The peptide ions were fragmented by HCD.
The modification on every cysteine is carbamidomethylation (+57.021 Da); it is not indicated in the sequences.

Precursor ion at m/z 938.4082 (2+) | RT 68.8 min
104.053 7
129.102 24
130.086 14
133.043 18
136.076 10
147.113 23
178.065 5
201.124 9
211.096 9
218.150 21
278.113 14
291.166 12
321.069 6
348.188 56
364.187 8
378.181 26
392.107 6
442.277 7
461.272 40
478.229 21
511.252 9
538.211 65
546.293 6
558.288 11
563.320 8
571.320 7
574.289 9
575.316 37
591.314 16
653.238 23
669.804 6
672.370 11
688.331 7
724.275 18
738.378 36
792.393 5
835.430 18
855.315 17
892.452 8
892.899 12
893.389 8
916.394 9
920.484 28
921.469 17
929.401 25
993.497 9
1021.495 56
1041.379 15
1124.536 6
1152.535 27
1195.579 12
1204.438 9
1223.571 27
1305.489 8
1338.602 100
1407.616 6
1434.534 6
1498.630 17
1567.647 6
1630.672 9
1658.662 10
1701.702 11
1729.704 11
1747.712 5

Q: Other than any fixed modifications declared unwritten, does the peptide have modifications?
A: No modifications to list.

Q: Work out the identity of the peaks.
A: 104.053 = imm. M, 129.102 = y1-H2O+, 130.086 = y1-NH3+, 133.043 = imm. C(cam), 136.076 = imm. Y, 147.113 = y1+, 201.124 = y2-NH3+, 218.150 = y2+, 321.069 = internal-CC, 378.181 = y3+, 392.107 = internal-CCA, 442.277 = b4+, 511.252 = b9++, 538.211 = y4+, 571.320 = b5+, 653.238 = y5+, 669.804 = b12++, 672.370 = b6+, 724.275 = y6+, 835.430 = b7+, 855.315 = y7+, 892.452 = b8+, 929.401 = precursor-H2O++, 993.497 = a9+, 1021.495 = b9+, 1041.379 = y9+, 1124.536 = a10+, 1152.535 = b10+, 1195.579 = a11+, 1204.438 = y10+, 1223.571 = b11+, 1305.489 = y11+, 1338.602 = b12+, 1434.534 = y12+, 1498.630 = b13+, 1630.672 = a14+, 1658.662 = b14+, 1701.702 = a15+, 1729.704 = b15+

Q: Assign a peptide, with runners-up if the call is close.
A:
#1 ATLRETYGEMADCCAK (99%)

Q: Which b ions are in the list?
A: b4, b5, b6, b7, b8, b9, b10, b11, b12, b13, b14 and b15.